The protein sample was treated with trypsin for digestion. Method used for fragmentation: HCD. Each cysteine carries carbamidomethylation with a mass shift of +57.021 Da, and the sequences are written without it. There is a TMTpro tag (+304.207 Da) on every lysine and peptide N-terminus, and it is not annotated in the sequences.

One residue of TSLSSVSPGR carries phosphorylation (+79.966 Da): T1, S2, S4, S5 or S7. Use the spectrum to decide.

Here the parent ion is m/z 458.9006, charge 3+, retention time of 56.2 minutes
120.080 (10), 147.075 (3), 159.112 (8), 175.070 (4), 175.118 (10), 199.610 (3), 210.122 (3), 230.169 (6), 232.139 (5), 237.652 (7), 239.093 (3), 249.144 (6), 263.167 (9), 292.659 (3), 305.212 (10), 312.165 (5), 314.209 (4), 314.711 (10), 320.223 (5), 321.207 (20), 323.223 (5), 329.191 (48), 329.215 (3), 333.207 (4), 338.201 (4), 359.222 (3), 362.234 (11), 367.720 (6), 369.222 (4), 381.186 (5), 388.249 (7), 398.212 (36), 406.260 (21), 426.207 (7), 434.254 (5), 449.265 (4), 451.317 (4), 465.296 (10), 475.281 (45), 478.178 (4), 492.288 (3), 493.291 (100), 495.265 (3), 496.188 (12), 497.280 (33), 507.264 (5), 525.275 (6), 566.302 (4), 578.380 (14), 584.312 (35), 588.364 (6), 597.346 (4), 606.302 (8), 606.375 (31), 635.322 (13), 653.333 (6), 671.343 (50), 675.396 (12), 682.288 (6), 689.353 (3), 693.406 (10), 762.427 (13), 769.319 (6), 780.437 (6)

The observation of y4 at 496.188 and b5 at 780.437 is consistent with S7 and inconsistent with S5. What is seen for y4 at 496.188, y6 at 682.288 and b4 at 693.406 fits S7 and does not fit S4. With the modification on S7 there is a fit to b2 at 493.291, y4 at 496.188 and b3 at 606.375; with it on S2 there is not. Site: S7. Peptide: TSLSSVS(ph)PGR.

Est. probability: 0.99
Ion assignments:
147.075,internal SS-28
175.070,internal SS
175.118,y1
199.610,y4-98^2
232.139,y2
249.144,y5-98^2
292.659,y6-98^2
305.212,whole tag
312.165,y3-17
329.191,y3
398.212,y4-98
406.260,b1
465.296,a2
475.281,b2-18
478.178,y4-18
493.291,b2
496.188,y4
497.280,y5-98
578.380,a3
584.312,y6-98
588.364,b3-18
606.375,b3
671.343,y7-98
675.396,b4-18
682.288,y6
693.406,b4
762.427,b5-18
769.319,y7
780.437,b5